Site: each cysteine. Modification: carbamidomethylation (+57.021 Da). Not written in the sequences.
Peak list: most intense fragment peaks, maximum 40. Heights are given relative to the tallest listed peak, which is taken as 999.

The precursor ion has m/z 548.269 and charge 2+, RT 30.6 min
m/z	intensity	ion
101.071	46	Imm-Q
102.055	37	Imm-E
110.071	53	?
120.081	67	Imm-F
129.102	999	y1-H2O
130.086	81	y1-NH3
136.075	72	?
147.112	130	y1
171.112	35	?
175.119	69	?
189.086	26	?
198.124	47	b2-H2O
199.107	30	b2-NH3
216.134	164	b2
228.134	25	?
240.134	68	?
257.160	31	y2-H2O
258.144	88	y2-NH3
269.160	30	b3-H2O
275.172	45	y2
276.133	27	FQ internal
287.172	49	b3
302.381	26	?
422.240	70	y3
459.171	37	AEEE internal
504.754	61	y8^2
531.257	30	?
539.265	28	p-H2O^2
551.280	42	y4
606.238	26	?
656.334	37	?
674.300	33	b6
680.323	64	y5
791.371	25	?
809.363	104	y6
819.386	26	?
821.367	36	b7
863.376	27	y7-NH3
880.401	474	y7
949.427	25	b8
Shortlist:
* SKAEEEFQK (confidence 0.99)
Modifications: none
Theoretical neutral mass: 1094.5244 Da
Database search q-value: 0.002
Observed mass: 1094.523 Da
Cleavage: one end was not made by the enzyme

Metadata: Organisms in this study: Mus musculus and Rattus norvegicus. Sample conditions: material: brain membrane fraction; treatment: none (input membranes); method: Q Exactive HF-X, HCD top25. Digest: trypsin. Fragmentation by HCD.